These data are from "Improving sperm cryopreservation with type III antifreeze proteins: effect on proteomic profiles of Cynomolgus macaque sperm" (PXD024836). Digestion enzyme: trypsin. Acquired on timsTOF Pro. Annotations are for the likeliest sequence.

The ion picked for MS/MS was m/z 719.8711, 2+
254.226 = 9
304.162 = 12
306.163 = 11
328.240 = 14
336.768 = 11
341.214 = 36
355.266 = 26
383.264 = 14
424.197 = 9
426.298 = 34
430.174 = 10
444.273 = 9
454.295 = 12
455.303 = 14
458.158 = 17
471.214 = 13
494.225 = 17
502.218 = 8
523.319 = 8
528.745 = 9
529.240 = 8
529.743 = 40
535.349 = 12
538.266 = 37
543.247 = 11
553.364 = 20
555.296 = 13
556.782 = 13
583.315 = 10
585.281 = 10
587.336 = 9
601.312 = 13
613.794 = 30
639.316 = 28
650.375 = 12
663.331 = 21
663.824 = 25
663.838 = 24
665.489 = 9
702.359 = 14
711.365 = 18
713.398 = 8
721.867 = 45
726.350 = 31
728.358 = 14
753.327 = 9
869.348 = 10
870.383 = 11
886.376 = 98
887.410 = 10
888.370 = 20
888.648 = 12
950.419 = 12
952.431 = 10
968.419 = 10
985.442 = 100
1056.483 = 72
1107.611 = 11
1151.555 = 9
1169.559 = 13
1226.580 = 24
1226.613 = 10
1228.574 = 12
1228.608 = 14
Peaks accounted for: y2 at 304.16; y4 at 538.27; y5 at 639.32; y6 at 726.35; y7 at 886.38; y8 at 985.44; y9 at 1056.48; y9++ at 528.75; y10 at 1169.56; y10++ at 585.28; y11 at 1226.58; y11++ at 613.79; y12++ at 663.33; b4 at 383.26; b5 at 454.30; b6 at 553.36; b7 at 713.40; y3-NH3 at 424.20; y7-NH3 at 869.35; y8-NH3 at 968.42; y10-H2O at 1151.56; b6-H2O at 535.35; a4 at 355.27; precursor-NH3++ at 711.37; int. VGLA at 341.21; y12++ M+1 at 663.84
Top candidate: LVGLAVC[Carbamidomethyl]STPHER (prob. 0.99)
Mass error: -8.5 ppm | Intensity explained: 56% | Backbone bonds with an ion: 10 of 12 | Precursor neutral mass: 1437.728 Da | Peptide ends: one end was not made by the enzyme